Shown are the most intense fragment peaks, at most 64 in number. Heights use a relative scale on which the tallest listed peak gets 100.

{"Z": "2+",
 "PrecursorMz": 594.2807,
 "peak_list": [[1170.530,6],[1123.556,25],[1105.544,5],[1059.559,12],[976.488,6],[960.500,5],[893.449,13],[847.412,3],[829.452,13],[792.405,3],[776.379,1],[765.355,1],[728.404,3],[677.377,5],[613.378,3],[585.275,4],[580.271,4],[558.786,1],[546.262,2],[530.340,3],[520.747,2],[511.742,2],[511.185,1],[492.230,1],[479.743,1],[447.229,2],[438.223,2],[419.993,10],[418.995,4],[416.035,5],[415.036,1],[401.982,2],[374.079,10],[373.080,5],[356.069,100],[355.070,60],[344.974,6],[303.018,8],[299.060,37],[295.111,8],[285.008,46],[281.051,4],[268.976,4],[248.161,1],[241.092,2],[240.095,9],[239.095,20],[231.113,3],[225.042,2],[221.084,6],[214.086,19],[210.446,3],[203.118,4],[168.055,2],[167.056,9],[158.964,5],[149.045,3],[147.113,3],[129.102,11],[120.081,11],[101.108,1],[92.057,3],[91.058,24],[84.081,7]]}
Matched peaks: 147.113 y1; 530.340 y5; 677.377 y6; 792.405 y7; 893.449 y8; 447.229 y8^2+; 520.747 y9^2+; 295.111 b2; 511.185 b4; 129.102 y1-H2O; 613.378 y6-CH4SO; 728.404 y7-CH4SO; 829.452 y8-CH4SO; 438.223 y8-H2O^2+; 976.488 y9-CH4SO; 511.742 y9-H2O^2+; 231.113 b2-CH4SO; 585.275 parent-H2O^2+; 84.081 K-NH3 immonium; 101.108 K immonium; 120.081 F immonium
Candidate: FM[Oxidation]TDM[Oxidation]GGLRK, probability 0.90
Chemical formula: C49H82N14O16S2 | Calculated mass: 1186.5475 Da | Precursor mass error: -0.5 ppm | Share of listed intensity explained: 18% | Backbone bonds with an ion: 6 of 9 | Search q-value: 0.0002 | Protein match: NADH-quinone oxidoreductase subunit L (nuoL, A0A060HJE3) | Species: Nitrososphaera viennensis | Precursor neutral mass: 1186.547 Da | Order not shown by the fragments: G6-R9

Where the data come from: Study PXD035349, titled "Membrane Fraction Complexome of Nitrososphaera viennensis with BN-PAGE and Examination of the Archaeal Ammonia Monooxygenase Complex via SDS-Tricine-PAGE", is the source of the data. The sample originates from Nitrososphaera viennensis EN76. Sample details: strain: EN76; material: membrane fraction; medium: freshwater medium with ammonium chloride and pyruvate; setting: continuous bioreactor culture; extract: n-dodecyl-beta-D-maltoside solubilised membrane proteins, gel bands. Protease for the digest: trypsin. Acquired on Q Exactive HF. Note that fragments of known charge are reported as if singly charged.